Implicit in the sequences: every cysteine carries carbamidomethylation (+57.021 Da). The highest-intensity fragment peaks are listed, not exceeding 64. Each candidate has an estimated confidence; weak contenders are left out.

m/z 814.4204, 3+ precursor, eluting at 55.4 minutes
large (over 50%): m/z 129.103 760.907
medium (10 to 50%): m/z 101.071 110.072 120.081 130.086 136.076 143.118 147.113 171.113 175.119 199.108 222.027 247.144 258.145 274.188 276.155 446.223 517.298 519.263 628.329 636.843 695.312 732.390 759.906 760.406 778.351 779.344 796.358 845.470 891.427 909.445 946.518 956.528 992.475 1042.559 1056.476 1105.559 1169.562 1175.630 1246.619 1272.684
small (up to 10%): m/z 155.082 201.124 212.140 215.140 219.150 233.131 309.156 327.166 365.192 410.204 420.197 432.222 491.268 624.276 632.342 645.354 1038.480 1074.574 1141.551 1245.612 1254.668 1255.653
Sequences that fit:
1) AGVHSGDATLM(ox)LPTQTISQGAIEK | 99%
Chemical formula: C103H173N29O37S; Monoisotopic mass: 2440.2268 Da; Precursor mass error: +5.1 ppm; Bonds covered: 16 of 23; Source protein: Carbamoyl-phosphate synthase [ammonia], mitochondrial (CPS1, P31327); Measured neutral mass: 2440.239 Da; Order not shown by the fragments: A1-H4, S5-D7, G20-I22
Assignments:
* 101.071 = a2
* 110.072 = imm(H)
* 129.103 = y1-H2O
* 130.086 = y1-NH3
* 147.113 = y1
* 171.113 = int(PT-CO)
* 199.108 = int(PT)
* 201.124 = int(IS)
* 215.140 = int(TL)
* 258.145 = y2-H2O
* 276.155 = y2
* 309.156 = int(PTQ-H2O)
* 327.166 = int(PTQ)
* 365.192 = b4
* 446.223 = b10-H2O^2
* 517.298 = y5
* 624.276 = b7
* 628.329 = y6-NH3
* 636.843 = y12^2
* 645.354 = y6
* 695.312 = b8
* 732.390 = y7
* 778.351 = b9-H2O
* 796.358 = b9
* 845.470 = y8
* 891.427 = b10-H2O
* 909.445 = b10
* 946.518 = y9
* 992.475 = b11-CH4SO
* 1038.480 = b11-H2O
* 1056.476 = b11
* 1074.574 = y10
* 1105.559 = b12-CH4SO
* 1169.562 = b12
* 1175.630 = y11
* 1254.668 = y12-H2O
* 1255.653 = y12-NH3
* 1272.684 = y12

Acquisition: Species sampled: Homo sapiens. Sample conditions: material: liver tissue; method: LC-MS/MS, Q Exactive HF. The method of fragmentation was HCD.